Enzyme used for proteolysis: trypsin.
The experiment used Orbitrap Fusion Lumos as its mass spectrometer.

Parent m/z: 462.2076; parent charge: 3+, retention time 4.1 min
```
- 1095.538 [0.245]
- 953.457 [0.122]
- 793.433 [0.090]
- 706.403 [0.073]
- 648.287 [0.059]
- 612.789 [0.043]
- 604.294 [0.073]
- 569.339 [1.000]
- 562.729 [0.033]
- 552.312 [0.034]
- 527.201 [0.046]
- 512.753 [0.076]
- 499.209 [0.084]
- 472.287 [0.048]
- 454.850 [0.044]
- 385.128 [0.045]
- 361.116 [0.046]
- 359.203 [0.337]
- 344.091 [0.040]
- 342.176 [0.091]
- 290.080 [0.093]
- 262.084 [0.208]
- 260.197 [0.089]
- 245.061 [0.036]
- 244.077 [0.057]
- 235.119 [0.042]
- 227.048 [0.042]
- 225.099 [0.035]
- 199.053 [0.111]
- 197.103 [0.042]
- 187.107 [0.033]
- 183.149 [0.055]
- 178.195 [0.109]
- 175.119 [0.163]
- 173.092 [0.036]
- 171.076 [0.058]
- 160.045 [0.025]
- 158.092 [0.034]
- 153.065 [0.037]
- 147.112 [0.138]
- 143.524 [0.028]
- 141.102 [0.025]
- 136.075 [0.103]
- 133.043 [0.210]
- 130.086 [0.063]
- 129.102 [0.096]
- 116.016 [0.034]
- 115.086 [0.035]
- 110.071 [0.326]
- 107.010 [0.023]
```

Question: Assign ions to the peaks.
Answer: y5 = 569.34 | y3 = 359.20 | immonium H = 110.07 | y10 = 1095.54 | a1 = 133.04 | a2 = 262.08 | y1 = 175.12 | y8 = 953.46 | b2 = 290.08 | y3-NH3 = 342.18 | y7 = 793.43 | y9(2+) = 512.75 | y6 = 706.40 | y4 = 472.29 | b3 = 361.12 | internal C(cam)SH = 385.13 | y11(2+) = 612.79 | internal SH-CO = 197.10 | internal HP = 235.12 | internal SH = 225.10 | y1-NH3 = 158.09 | y5-NH3 = 552.31

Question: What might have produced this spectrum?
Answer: C(cam)EAAC(cam)SHPIPSR
Assignment confidence: 99%

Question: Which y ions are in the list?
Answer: y1, y3, y4, y5, y6, y7, y8, y9, y10 and y11.

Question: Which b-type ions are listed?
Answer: b2 and b3.